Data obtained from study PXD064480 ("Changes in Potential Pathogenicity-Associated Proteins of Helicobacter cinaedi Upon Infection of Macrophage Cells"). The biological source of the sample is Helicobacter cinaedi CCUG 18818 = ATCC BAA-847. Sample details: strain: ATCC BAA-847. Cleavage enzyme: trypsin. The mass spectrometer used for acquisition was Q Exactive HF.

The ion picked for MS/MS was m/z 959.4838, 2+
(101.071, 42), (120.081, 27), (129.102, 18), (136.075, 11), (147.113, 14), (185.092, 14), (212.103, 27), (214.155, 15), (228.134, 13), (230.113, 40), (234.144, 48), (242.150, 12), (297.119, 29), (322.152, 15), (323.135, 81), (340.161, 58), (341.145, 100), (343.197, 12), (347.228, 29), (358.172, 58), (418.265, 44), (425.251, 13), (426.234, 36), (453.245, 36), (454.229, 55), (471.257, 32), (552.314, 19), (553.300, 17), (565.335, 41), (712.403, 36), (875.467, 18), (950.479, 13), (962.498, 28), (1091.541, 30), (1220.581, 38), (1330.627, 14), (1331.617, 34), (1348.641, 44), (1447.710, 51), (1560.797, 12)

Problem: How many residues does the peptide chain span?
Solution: It has 16 residues.

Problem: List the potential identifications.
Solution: QTQIVQEESYFFALSK
Reliability: 0.99

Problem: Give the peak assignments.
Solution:
101.071: a1
120.081: Imm-F
129.102: y1-H2O
136.075: Imm-Y
147.113: y1
212.103: b2-H2O
214.155: QI-CO internal
228.134: VQ internal
230.113: b2
234.144: y2
242.150: QI internal
340.161: b3-H2O
341.145: b3-NH3
343.197: TQI internal
347.228: y3
358.172: b3
418.265: y4
453.245: b4-H2O
454.229: b4-NH3
471.257: b4
552.314: b5-H2O
553.300: b5-NH3
565.335: y5
712.403: y6
875.467: y7
950.479: prec-H2O^2
962.498: y8
1091.541: y9
1220.581: y10
1330.627: y11-H2O
1331.617: y11-NH3
1348.641: y11
1447.710: y12
1560.797: y13